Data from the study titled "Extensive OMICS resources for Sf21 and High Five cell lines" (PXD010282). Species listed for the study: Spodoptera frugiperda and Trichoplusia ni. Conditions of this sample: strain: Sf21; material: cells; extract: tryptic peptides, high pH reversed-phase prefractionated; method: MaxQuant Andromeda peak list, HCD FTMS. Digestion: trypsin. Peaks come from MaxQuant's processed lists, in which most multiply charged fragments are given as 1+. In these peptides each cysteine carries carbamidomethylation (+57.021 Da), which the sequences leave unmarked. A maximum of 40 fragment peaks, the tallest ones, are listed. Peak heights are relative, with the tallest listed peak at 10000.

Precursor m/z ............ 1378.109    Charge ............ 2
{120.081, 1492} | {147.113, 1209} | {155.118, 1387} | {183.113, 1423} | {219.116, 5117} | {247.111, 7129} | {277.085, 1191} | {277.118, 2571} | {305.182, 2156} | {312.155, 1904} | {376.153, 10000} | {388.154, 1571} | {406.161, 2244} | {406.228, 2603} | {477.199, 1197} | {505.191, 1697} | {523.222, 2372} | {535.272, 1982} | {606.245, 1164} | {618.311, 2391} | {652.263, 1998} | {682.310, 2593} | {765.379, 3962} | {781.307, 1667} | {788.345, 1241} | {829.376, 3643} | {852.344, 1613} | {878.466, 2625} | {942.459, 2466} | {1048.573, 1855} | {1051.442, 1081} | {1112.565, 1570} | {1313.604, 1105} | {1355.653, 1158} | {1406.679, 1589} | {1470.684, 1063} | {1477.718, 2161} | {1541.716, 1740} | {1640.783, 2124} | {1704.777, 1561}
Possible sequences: {"M[Oxidation]VEFEEAQAYADENGLLFM[Oxidation]ETSAK": "99%"}
PTMs: oxidation on M1 and oxidation on M19
Elemental formula: C119H179N27O44S2
Calculated mass: 2754.2041 Da
Share of listed intensity explained: 92%
Backbone bonds with an ion: 18 of 23
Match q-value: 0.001
Residues whose order the peaks leave open: M1-V2, Q8-A9, E13-N14, G15-L16, S22-A23
Fragment assignments: imm F (120.081) | y1 (147.113) | b2-CH4SO (183.113) | a2 (219.116) | b2 (247.111) | M[Oxidation]E internal (277.085) | EF internal (277.118) | y3 (305.182) | b3-CH4SO (312.155) | b3 (376.153) | EFE internal (406.161) | y4 (406.228) | FEEA internal (477.199) | b4 (523.222) | y5 (535.272) | y6-CH4SO (618.311) | b5 (652.263) | y6 (682.310) | y7-CH4SO (765.379) | b6 (781.307) | b7-CH4SO (788.345) | y7 (829.376) | b7 (852.344) | y8-CH4SO (878.466) | y8 (942.459) | y10-CH4SO (1048.573) | b9 (1051.442) | y10 (1112.565) | y12 (1355.653) | y13-CH4SO (1406.679) | y13 (1470.684) | y14-CH4SO (1477.718) | y14 (1541.716) | y15-CH4SO (1640.783) | y15 (1704.777)